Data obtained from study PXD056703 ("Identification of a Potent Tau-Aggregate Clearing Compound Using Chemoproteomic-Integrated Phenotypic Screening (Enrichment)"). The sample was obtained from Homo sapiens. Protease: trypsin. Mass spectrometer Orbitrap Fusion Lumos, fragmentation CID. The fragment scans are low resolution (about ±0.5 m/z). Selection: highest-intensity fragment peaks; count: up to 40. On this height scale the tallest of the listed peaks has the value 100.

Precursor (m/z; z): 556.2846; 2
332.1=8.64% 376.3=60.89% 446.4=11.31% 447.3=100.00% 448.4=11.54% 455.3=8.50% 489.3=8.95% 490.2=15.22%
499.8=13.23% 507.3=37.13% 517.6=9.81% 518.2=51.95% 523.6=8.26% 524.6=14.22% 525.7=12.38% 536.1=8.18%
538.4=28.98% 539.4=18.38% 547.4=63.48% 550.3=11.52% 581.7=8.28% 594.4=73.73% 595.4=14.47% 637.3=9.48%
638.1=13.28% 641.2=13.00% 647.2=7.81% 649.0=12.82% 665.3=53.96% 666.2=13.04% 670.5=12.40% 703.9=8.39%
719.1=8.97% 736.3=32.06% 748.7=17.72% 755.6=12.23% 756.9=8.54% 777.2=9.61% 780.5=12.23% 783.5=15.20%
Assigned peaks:
ion	m/z
y1	376.3
y2	447.3
y3	594.4
y4	780.5
y5^2	455.3
b3	332.1
b4	518.2
b5	665.3
b6	736.3
b5-H2O	647.2
parent-H2O^2	547.4
y2 13C	448.4
y3 13C	595.4
b5 13C	666.2
Leading candidate: SDEWFAK[TMT6plex] [high]
Share of listed intensity explained: 60%; Backbone bonds with an ion: 5 of 6; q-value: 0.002; Protein: Glyoxalase domain-containing protein 4 (GLOD4, Q9HC38); Species: Homo sapiens; Order taken from the database: S1-D2